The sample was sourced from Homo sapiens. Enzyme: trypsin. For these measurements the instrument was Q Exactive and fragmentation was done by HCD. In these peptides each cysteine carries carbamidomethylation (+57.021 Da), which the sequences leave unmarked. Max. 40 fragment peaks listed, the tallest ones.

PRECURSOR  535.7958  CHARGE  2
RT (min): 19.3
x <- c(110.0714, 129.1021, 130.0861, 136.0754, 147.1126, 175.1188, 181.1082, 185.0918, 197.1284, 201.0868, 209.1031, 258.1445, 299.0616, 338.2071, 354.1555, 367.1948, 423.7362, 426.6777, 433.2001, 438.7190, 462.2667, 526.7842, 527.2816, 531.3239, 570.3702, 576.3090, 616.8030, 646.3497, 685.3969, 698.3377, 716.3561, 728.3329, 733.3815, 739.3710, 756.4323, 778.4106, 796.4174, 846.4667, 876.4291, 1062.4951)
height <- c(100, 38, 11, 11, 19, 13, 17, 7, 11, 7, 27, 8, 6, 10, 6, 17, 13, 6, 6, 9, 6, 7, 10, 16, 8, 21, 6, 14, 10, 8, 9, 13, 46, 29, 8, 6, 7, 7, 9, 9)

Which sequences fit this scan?
(-17.03)-QLLSDKQQK (0.99)

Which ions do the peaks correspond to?
y6+ = 733.3815, y1-H2O+ = 129.1021, y1+ = 147.1126, y6++ = 367.1948, y4+ = 531.3239, y5+ = 646.3497, y7++ = 423.7362, a2+ = 197.1284, y1-NH3+ = 130.0861, b3+ = 338.2071, precursor-NH3++ = 527.2816, y6-NH3+ = 716.3561, y2-NH3+ = 258.1445, b7+ = 796.4174, y7+ = 846.4667, precursor-H2O++ = 526.7842, b7-H2O+ = 778.4106